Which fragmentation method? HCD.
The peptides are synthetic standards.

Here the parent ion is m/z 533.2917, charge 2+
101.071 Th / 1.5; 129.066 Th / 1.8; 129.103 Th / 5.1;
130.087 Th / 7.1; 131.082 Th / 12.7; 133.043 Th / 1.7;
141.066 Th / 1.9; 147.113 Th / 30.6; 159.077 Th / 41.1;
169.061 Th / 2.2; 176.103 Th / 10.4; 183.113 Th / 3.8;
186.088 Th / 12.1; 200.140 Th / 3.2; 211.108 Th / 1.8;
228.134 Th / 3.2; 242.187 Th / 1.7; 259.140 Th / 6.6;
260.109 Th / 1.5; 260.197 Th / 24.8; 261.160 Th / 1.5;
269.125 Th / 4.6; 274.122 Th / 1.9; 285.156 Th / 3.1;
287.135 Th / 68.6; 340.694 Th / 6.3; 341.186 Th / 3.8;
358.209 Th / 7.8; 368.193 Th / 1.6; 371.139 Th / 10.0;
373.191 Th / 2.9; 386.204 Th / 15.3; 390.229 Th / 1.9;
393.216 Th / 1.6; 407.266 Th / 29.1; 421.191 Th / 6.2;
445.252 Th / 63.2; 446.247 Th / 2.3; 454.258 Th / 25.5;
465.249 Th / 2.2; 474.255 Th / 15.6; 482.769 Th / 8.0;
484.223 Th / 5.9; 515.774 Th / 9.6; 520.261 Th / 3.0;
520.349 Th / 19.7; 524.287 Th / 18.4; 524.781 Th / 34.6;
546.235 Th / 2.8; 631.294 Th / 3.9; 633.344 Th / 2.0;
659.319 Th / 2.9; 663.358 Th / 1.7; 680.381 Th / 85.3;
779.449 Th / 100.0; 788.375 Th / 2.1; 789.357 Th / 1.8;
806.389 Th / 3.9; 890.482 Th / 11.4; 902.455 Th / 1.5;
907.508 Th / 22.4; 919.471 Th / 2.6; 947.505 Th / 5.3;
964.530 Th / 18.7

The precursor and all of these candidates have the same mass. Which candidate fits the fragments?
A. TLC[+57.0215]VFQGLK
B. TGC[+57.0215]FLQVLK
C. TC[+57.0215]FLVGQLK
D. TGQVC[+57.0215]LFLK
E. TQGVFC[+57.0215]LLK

D
Looking at matched b and y ions, we get 6 for A, 9 for B, 6 for C, 19 for D and 12 for E.

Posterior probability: 0.99
Assignments:
- 101.071: imm. Q
- 129.103: y1-H2O
- 130.087: y1-NH3
- 131.082: a2
- 133.043: imm. C(cam)
- 141.066: b2-H2O
- 147.113: y1
- 159.077: b2
- 186.088: int(GQ)
- 200.140: int(QV-CO)
- 228.134: int(QV)
- 242.187: y2-H2O
- 259.140: a3
- 260.109: int(VC[+57.0215])
- 260.197: y2
- 261.160: int(LF)
- 269.125: b3-H2O
- 274.122: int(C[+57.0215]L)
- 285.156: int(GQV)
- 287.135: b3
- 340.694: y5++
- 358.209: a4
- 368.193: b4-H2O
- 373.191: int(VC[+57.0215]L)
- 386.204: b4
- 390.229: y6++
- 407.266: y3
- 421.191: int(C[+57.0215]LF)
- 454.258: y7++
- 474.255: y8-NH3++
- 482.769: y8++
- 520.261: int(VC[+57.0215]LF)
- 520.349: y4
- 524.287: parent-H2O++
- 524.781: parent-NH3++
- 546.235: b5
- 659.319: b6
- 663.358: y5-NH3
- 680.381: y5
- 779.449: y6
- 788.375: b7-H2O
- 789.357: b7-NH3
- 806.389: b7
- 890.482: y7-NH3
- 907.508: y7
- 919.471: b8
- 947.505: y8-NH3
- 964.530: y8